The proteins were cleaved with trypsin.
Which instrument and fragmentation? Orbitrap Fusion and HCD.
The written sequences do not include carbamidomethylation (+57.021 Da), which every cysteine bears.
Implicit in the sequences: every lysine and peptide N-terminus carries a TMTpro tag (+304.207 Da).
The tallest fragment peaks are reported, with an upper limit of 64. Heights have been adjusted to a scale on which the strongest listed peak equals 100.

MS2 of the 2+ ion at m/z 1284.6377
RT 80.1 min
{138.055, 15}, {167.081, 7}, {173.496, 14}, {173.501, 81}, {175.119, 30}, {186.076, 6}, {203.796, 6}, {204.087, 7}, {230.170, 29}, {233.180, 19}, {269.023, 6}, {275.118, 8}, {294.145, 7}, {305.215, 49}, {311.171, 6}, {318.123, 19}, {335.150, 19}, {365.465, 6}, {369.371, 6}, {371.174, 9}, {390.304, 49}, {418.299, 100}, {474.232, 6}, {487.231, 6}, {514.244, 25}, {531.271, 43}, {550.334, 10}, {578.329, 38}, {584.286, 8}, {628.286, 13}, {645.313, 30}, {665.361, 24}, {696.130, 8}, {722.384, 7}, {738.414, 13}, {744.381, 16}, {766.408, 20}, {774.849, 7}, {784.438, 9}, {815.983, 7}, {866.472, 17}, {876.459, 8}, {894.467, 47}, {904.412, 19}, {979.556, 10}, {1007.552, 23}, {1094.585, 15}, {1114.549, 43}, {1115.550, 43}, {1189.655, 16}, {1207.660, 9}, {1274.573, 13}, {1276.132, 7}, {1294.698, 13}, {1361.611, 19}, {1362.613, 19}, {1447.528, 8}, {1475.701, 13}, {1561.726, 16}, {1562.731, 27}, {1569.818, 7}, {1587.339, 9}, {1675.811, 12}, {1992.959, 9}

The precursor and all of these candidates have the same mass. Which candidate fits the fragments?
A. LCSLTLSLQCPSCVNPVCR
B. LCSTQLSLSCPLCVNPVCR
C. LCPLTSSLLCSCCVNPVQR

The answer is B. Match counts for b and y ions: 9 for A, 19 for B and 3 for C.

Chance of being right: 0.99
Assignments: 175.119: y1 | 305.215: whole tag | 311.171: internal-VNP | 318.123: y2-NH3 | 335.150: y2 | 371.174: internal-CPL | 390.304: a1 | 418.299: b1 | 487.231: internal-LCVN | 514.244: y4-NH3 | 531.271: y4 | 550.334: a2 | 578.329: b2 | 584.286: internal-PLCVN | 628.286: y5-NH3 | 645.313: y5 | 665.361: b3 | 738.414: a4 | 744.381: y6 | 766.408: b4 | 866.472: a5 | 876.459: b5-H2O | 894.467: b5 | 904.412: y7 | 979.556: a6 | 1007.552: b6 | 1094.585: b7 | 1114.549: y9 | 1115.550: y9 iso1 | 1189.655: b8-H2O | 1207.660: b8 | 1274.573: y10 | 1276.132: parent-NH3++ | 1294.698: b9 | 1361.611: y11 | 1362.613: y11 iso1 | 1561.726: y13 | 1562.731: y13 iso1